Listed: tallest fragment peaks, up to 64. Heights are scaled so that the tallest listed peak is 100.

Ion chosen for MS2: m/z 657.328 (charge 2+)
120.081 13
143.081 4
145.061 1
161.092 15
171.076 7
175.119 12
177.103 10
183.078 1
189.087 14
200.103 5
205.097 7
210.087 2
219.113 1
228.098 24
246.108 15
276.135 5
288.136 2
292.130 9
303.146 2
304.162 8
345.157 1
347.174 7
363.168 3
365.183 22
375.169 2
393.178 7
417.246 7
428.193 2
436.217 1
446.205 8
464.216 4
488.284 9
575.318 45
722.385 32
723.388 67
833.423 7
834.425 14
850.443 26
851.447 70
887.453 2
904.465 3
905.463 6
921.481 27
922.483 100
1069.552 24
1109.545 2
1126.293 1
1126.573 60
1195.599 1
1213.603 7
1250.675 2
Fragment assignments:
- 120.081: imm F
- 161.092: a2
- 171.076: b2-H2O
- 175.119: y1
- 189.087: b2
- 228.098: b3-H2O
- 246.108: b3
- 276.135: internal-GFA
- 292.130: internal-SGF
- 304.162: y2
- 345.157: internal-QFS-H2O
- 347.174: internal-FAQ
- 363.168: internal-QFS
- 365.183: a4
- 375.169: b4-H2O
- 393.178: b4
- 417.246: y3
- 436.217: a5
- 446.205: b5-H2O
- 464.216: b5
- 488.284: y4
- 575.318: y5
- 722.385: y6
- 833.423: y7-NH3
- 850.443: y7
- 921.481: y8
Matches:
1) TSGFAQFSAIER, probability 99%
Elemental formula: C58H88N16O19
Backbone bonds with an ion: 10 of 11
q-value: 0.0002
From protein: DNA-directed RNA polymerase subunit (LOC113498815, A0A7E5W2L6)
Organism: Trichoplusia ni

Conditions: Organisms in this study: Spodoptera frugiperda and Trichoplusia ni. Protein cleavage by trypsin. Charge deconvolution was applied to those fragments whose charge was readable.